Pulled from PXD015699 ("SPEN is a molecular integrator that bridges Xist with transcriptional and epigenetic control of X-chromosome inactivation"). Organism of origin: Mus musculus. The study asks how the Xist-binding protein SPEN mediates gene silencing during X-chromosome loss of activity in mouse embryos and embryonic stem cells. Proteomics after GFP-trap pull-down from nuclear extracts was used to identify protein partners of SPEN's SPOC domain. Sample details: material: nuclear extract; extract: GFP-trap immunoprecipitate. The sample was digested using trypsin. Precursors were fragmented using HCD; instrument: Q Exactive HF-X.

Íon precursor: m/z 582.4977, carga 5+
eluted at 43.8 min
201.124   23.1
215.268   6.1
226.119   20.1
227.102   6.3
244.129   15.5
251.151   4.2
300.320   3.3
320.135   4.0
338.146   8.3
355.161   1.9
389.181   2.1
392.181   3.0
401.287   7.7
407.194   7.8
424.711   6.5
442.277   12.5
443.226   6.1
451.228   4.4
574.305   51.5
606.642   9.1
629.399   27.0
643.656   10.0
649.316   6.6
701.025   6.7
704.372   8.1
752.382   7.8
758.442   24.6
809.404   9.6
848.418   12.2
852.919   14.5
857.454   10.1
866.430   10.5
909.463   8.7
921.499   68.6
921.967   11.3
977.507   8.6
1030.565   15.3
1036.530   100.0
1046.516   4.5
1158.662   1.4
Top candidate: SLEAHLSAGPQLSNGHRPNTHDFPLGR (strong, 90%)
Monoisotopic mass: 2907.4488 Da | Backbone bonds with an ion: 7 of 26 | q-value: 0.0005 | Taxon: Mus musculus | Measured neutral mass: 2907.452 Da | Order not fixed by the main ion series: S1-L2, E3-G9, P10-Q11, S13-N14, G15-H21, D22-F23, P24-R27
Assigned peaks: y4 442.277, y6 704.372, y13 2+ 752.382, y15 2+ 852.919, y16 2+ 909.463, y16 3+ 606.642, b2 201.124, b9 866.430, b9-H2O 848.418, b9-H2O 2+ 424.711, int(AGP) 226.119, int(EAH-H2O) 320.135, int(EAH) 338.146, int(QLSN) 443.226, int(LEAH) 451.228
Further peaks fit a co-eluting peptide: KDYEVELLR, 2+, precursor 582.82. Ions: b2 244.129, y3 401.287, b3 407.194, y5 629.399, y6 758.442, y7 921.499, y8 1036.530